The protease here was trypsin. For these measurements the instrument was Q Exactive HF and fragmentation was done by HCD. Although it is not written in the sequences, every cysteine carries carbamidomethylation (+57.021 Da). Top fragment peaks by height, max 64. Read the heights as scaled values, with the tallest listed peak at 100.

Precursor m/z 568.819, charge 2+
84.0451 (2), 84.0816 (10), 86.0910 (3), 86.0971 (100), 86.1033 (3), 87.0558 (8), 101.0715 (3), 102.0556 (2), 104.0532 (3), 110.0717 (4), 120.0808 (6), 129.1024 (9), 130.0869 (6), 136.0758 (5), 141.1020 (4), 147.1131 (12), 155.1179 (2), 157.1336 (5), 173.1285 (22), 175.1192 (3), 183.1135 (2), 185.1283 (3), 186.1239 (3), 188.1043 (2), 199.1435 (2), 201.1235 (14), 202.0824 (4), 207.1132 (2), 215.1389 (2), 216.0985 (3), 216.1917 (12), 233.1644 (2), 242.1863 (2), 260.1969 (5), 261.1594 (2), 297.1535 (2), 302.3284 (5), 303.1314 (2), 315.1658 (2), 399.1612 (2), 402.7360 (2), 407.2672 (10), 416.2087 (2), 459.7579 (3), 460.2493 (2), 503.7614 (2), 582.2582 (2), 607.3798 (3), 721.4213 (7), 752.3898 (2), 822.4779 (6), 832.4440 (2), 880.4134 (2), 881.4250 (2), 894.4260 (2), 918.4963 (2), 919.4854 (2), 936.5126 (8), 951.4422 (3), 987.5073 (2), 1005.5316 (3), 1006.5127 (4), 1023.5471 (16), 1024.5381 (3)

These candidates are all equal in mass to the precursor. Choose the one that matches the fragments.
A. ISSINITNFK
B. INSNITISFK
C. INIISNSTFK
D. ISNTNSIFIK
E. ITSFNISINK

Choice D, ISNTNSIFIK. Matched ions (b and y): 4 for A, 4 for B, 2 for C, 11 for D and 4 for E.

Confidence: 0.99
Fragment ions: 147.1131 y1 +K; 260.1969 y2 +I; 407.2672 y3 +F; 607.3798 y5 +SI; 721.4213 y6 +N; 822.4779 y7 +T; 936.5126 y8 +N; 1023.5471 y9 +S; 201.1235 b2 +IS; 315.1658 b3 +N; 416.2087 b4 +T; 129.1024 y1-H2O; 130.0869 y1-NH3; 242.1863 y2-H2O; 402.7360 y7-H2O^2; 918.4963 y8-H2O; 919.4854 y8-NH3; 459.7579 y8-H2O^2; 460.2493 y8-NH3^2; 1005.5316 y9-H2O; 1006.5127 y9-NH3; 503.7614 y9-NH3^2; 183.1135 b2-H2O; 297.1535 b3-H2O; 173.1285 a2; 188.1043 int. NT-CO; 202.0824 int. SN; 216.0985 int. NT; 233.1644 int. IF-CO; 261.1594 int. IF; 303.1314 int. SNT; 84.0816 K-NH3 immonium; 86.0971 L/I immonium; 87.0558 N immonium; 120.0808 F immonium